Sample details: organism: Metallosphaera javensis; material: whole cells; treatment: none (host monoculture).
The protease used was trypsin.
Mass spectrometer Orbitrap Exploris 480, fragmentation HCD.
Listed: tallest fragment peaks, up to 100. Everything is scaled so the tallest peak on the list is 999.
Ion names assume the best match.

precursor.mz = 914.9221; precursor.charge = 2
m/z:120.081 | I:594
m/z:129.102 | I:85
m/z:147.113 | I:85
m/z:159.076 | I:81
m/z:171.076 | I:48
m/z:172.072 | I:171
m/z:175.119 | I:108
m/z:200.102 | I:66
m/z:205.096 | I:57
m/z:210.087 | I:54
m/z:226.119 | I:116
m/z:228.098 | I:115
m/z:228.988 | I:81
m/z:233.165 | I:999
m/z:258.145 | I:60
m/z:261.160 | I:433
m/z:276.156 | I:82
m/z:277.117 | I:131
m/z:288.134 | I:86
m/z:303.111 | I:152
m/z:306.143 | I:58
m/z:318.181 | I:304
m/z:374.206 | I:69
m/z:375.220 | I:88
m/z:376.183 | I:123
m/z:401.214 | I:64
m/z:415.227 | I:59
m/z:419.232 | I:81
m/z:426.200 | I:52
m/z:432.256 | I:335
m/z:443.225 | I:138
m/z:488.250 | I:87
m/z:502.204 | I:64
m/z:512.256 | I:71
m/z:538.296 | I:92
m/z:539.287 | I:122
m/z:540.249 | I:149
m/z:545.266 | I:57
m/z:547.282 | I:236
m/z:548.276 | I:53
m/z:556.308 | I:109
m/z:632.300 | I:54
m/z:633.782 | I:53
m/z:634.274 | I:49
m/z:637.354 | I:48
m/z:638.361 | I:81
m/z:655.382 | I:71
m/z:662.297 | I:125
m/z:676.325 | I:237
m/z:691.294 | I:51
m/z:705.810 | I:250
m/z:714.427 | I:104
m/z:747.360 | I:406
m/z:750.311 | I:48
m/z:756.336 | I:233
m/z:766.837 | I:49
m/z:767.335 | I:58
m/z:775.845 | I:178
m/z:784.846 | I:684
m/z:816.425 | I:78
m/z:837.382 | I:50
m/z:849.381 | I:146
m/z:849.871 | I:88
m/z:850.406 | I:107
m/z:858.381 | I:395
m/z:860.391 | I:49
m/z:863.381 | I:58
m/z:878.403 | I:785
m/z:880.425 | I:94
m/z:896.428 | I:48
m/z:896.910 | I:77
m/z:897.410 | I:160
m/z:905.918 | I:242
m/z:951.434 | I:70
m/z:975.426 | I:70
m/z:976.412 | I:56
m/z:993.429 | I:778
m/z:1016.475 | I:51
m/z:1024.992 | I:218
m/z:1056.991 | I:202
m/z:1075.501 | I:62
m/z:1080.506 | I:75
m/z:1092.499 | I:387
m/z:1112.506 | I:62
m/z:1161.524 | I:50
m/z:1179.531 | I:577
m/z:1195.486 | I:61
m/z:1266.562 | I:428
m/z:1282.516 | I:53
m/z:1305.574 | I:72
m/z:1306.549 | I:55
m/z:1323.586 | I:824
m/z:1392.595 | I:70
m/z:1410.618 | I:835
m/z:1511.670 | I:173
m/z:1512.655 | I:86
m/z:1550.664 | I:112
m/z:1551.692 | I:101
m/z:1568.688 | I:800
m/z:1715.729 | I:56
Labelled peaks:
imm. F 120.081
y(1)-H2O 129.102
y(1) 147.113
internal GT 159.076
internal FG 205.096
a(2) 233.165
y(2)-H2O 258.145
b(2) 261.160
y(2) 276.156
internal FGT-H2O 288.134
internal FGT 306.143
b(3) 318.181
b(4)-H2O 401.214
y(3)-NH3 415.227
b(4) 419.232
y(3) 432.256
b(5)-H2O 488.250
b(6)-H2O 545.266
y(4) 547.282
b(7)-H2O 632.300
y(11)^2 633.782
y(12)^2 662.297
y(5) 676.325
y(13)^2 705.810
y(6) 747.360
y(14)^2 756.336
y(15)-H2O^2 775.845
y(15)^2 784.846
y(16)-H2O^2 849.381
y(16)-NH3^2 849.871
y(16)^2 858.381
y(7)-H2O 860.391
y(7) 878.403
precursor-H2O^2 905.918
b(10) 951.434
y(8)-H2O 975.426
y(8)-NH3 976.412
y(8) 993.429
y(9) 1092.499
y(10)-H2O 1161.524
y(10) 1179.531
y(11) 1266.562
y(12)-H2O 1305.574
y(12)-NH3 1306.549
y(12) 1323.586
y(13)-H2O 1392.595
y(13) 1410.618
y(14) 1511.670
y(15)-H2O 1550.664
y(15) 1568.688
Likeliest peptide: LFGTSGSSVDMAEDREK
How sure: confident, 99%
Formula: C75H121N21O30S
Monoisotopic mass: 1827.8309 Da
Precursor error: -0.7 ppm
Bonds covered: 16 of 16
Neutral mass: 1827.830 Da
Order not fixed by the main ion series: none